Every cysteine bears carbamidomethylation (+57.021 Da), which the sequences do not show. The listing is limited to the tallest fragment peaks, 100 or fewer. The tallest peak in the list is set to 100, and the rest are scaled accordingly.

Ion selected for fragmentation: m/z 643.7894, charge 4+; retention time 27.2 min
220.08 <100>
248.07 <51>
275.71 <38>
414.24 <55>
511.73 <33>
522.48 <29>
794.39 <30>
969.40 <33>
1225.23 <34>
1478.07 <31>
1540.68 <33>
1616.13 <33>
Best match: CSGGTDAAHESAAPERSEHAHPAAR
Conf.: 60%
Could also be: -
Precursor neutral mass: 2571.128 Da
Ion assignments: 220.08 a2, 248.07 b2, 414.24 y4

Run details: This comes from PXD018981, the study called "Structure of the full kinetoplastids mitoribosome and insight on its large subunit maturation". Species listed for the study: Leishmania tarentolae and Trypanosoma cruzi cruzi. The protein sample was treated with trypsin for digestion. Measured on Q Exactive (HCD).